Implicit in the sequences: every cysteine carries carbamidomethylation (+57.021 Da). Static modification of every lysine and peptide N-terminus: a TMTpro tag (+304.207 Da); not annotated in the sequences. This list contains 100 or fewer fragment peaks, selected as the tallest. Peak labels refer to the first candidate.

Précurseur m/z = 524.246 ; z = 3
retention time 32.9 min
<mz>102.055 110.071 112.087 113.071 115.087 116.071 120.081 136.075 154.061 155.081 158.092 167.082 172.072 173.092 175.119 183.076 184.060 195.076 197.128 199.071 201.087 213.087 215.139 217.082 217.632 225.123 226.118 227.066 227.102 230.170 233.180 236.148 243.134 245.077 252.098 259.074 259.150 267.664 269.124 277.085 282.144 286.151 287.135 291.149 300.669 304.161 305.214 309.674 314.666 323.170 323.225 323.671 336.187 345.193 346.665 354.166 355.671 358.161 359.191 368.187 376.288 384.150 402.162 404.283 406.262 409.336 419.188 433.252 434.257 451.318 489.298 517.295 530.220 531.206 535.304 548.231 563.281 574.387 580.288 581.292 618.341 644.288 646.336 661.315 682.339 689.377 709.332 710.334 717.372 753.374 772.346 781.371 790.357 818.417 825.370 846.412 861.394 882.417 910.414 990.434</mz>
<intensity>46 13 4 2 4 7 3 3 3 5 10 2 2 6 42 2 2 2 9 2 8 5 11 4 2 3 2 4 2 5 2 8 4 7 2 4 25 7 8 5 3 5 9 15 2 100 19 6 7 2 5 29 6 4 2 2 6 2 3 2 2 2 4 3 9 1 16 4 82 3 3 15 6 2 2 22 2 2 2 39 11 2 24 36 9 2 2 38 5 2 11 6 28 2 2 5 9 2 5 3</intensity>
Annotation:
304.16	y2+
434.26	b1+
102.06	imm. E
175.12	y1+
581.29	b2+
710.33	b3+
661.32	y5+
790.36	y6+
646.34	b3-CH4SO+
548.23	y4+
305.21	intact tag
419.19	y3+
517.30	b2-CH4SO+
772.35	y6-H2O+
215.14	int. EL-CO
158.09	y1-NH3+
287.14	y2-NH3+
406.26	a1+
861.39	y7+
682.34	a3+
201.09	int. EA
245.08	int. ED
781.37	b4+
173.09	int. EA-CO
530.22	y4-H2O+
277.09	int. M(ox)E
846.41	b5-CH4SO+
910.41	b5+
717.37	b4-CH4SO+
286.15	y2-H2O+
243.13	int. EL
112.09	imm. R-NH3
402.16	y3-NH3+
259.07	int. M(ox)E-H2O
227.07	int. ED-H2O
217.08	int. ED-CO
225.12	int. EL-H2O
990.43	y8+
183.08	int. EA-H2O
563.28	b2-H2O+
644.29	y5-NH3+
358.16	int. LED
882.42	a5+
531.21	y4-NH3+
753.37	a4+
Rank 1: EM(ox)EAELEDER
Chance of being right: 0.99
Chemical formula: C57[13C]7H104N14[15N]2O27S
Theoretical neutral mass: 1569.7153 Da
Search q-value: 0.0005
Protein's organism: Homo sapiens

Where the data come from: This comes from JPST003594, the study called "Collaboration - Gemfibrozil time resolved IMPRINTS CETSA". Sample: Homo sapiens. Recorded for this sample: strain: PC3; fraction: 8. Protease: trypsin. Instrument = Q Exactive; fragmentation = HCD.